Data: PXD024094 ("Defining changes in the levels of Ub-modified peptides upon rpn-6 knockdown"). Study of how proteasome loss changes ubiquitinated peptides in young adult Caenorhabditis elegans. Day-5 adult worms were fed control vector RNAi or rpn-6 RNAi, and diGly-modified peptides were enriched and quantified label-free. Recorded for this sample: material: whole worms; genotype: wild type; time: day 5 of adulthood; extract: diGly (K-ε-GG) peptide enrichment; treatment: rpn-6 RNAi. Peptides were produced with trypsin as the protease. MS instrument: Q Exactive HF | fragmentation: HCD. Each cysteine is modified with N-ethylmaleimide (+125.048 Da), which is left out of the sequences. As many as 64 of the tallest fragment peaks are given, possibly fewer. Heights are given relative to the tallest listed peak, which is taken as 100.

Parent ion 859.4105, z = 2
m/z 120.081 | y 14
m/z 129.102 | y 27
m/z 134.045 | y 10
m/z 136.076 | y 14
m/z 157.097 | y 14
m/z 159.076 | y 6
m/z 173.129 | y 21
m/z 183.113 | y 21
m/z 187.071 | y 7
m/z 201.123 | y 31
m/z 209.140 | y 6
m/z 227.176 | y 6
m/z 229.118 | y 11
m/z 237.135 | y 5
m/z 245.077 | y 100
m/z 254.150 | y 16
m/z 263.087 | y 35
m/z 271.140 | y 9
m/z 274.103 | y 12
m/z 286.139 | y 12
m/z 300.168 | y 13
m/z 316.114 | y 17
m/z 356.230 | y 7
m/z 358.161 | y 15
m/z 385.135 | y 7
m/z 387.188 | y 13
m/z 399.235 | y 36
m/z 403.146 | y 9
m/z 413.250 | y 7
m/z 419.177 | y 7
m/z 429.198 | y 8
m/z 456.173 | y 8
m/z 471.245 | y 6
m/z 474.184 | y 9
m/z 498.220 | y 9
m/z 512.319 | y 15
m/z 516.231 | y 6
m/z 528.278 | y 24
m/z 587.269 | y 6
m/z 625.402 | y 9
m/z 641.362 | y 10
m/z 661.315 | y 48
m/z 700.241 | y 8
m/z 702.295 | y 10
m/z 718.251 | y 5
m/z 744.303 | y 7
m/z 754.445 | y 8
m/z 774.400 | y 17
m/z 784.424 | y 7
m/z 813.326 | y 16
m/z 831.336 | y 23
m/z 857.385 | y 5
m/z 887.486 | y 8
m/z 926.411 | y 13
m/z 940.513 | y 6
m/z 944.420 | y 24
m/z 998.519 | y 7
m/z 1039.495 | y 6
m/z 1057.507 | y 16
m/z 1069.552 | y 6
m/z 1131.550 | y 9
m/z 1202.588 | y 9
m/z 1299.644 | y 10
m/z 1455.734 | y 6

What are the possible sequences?
LSADEADELLK[GG]GVED [high, 99%]

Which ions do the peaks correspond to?
y1 134.045
y2 263.087
y4 419.177
y5 661.315
y6 774.400
y7 887.486
y9 1131.550
y10 1202.588
b2 201.123
b4 387.188
b5 516.231
b6 587.269
b7 702.295
b8 831.336
b9 944.420
b10 1057.507
b11 1299.644
b13 1455.734
y2-18 245.077
y8-18 998.519
b2-18 183.113
b3-18 254.150
b5-18 498.220
b8-18 813.326
b9-18 926.411
b10-18 1039.495
a2 173.129
GV-28 internal 129.102
GV internal 157.097
SA internal 159.076
AD internal 187.071
LL internal 227.176
VE internal 229.118
SAD internal 274.103
GVE internal 286.139
K[GG]G internal 300.168
ADE internal 316.114
LK[GG] internal 356.230
DEL internal 358.161
K[GG]GV internal 399.235
SADE internal 403.146
LK[GG]G internal 413.250
ADEL internal 429.198
DELL internal 471.245
LK[GG]GV internal 512.319
K[GG]GVE internal 528.278